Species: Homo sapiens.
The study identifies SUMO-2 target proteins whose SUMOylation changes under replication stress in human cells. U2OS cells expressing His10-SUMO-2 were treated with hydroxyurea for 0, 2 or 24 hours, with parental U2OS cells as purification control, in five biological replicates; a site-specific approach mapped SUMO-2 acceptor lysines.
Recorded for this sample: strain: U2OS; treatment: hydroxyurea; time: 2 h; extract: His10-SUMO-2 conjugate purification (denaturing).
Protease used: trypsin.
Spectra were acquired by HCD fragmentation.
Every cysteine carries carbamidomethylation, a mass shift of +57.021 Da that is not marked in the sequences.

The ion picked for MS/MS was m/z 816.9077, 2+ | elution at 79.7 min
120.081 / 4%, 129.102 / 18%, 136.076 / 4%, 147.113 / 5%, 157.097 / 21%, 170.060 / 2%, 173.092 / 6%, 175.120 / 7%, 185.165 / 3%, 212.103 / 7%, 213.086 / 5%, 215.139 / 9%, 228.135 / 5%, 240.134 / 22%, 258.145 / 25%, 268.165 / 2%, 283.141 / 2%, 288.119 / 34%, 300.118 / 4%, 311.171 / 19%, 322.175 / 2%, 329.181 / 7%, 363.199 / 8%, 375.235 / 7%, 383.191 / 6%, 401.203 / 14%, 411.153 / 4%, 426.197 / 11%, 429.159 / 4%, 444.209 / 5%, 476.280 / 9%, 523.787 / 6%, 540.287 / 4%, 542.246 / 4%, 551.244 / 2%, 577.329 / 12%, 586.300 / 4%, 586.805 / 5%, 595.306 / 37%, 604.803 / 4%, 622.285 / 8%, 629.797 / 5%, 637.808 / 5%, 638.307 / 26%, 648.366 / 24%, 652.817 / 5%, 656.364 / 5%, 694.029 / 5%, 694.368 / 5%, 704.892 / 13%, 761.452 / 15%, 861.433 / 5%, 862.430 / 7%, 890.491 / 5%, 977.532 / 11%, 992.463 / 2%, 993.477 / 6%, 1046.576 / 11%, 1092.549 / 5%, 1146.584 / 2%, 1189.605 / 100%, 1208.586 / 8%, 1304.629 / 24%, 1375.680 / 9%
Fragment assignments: [(175.120, "y_1 +R"), (375.235, "y_3 +SL"), (476.280, "y_4 +T"), (577.329, "y_5 +T"), (648.366, "y_6 +A"), (761.452, "y_7 +I"), (890.491, "y_8 +E"), (977.532, "y_9 +S"), (1092.549, "y_10 +D"), (1189.605, "y_11 +P"), (595.306, "y_11++"), (1304.629, "y_12 +D"), (652.817, "y_12++"), (1375.680, "y_13 +A"), (157.097, "b_1 +(carb)-L"), (258.145, "b_2 +T"), (329.181, "b_3 +A"), (444.209, "b_4 +D"), (586.300, "y_11-H2O++"), (240.134, "b_2-H2O"), (311.171, "b_3-H2O"), (426.197, "b_4-H2O"), (129.102, "a_1"), (173.092, "internal-TA"), (213.086, "internal-DP"), (288.119, "internal-TAD"), (300.118, "internal-PDS"), (401.203, "internal-SEIA"), (429.159, "internal-PDSE"), (542.246, "internal-PDSEI"), (586.805, "y_11-H2O++ 13C")]
ID: (carb)-LTADPDSEIATTSLR, probability 0.99
Molecular formula: C67H113N19O28 | Calculated monoisotopic mass: 1631.8002 Da | Precursor error: +0.4 ppm | Bonds covered: 13 of 14 | Measured neutral mass: 1631.801 Da